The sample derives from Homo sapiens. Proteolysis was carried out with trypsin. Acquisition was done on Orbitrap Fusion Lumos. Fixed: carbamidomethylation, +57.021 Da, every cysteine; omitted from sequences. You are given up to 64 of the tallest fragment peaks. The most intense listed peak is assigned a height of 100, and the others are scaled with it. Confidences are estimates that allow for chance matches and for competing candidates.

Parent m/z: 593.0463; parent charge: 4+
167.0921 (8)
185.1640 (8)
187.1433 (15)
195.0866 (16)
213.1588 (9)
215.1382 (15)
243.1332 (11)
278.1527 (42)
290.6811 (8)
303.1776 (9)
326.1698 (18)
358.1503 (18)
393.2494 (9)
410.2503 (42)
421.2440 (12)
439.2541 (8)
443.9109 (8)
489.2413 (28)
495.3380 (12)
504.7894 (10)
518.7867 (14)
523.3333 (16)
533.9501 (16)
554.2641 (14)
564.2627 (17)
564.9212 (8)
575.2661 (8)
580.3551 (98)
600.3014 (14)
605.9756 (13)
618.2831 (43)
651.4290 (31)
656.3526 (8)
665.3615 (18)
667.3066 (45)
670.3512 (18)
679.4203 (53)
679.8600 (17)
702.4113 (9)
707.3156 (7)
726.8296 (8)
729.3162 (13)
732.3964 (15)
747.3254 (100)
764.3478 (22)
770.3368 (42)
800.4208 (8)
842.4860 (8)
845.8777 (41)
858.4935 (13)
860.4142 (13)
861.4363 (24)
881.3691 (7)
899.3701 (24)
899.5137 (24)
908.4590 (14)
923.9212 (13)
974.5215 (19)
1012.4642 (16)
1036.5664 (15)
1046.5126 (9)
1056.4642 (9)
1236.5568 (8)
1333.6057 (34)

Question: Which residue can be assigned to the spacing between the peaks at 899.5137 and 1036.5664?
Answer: The spacing of 137.0527 matches histidine (H), whose residue mass is 137.0589.

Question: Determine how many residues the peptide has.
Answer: 21 residues long.

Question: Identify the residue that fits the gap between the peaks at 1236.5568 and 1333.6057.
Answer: Here the gap is 97.0489, a match for proline (P) with its residue mass of 97.0528.

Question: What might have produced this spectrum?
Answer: RPVGIGVYGHPSHLESEFEMK [high]

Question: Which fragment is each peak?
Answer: y2 +MK (278.1527), y4 +FE (554.2641), y6 +SE (770.3368), y8 +LE (1012.4642), y9++ +H (575.2661), y10 +S (1236.5568), y11 +P (1333.6057), y11++ (667.3066), y13++ +GH (764.3478), y14++ +Y (845.8777), y16++ +GV (923.9212), b4 (410.2503), b5 +I (523.3333), b6 +G (580.3551), b6++ (290.6811), b7 +V (679.4203), b8 +Y (842.4860), b9 +G (899.5137), b10 +H (1036.5664), b10++ (518.7867), b15++ (800.4208), b15+++ (533.9501), b17++ +SE (908.4590), b17+++ (605.9756), b19++ +FE (1046.5126), y7-H2O (881.3691), y12-H2O++ (726.8296), b13-H2O++ (670.3512), a5 (495.3380), a7 (651.4290), internal-GH-CO (167.0921), internal-GH (195.0866), internal-LE-CO (215.1382), internal-LE (243.1332), internal-YGH (358.1503)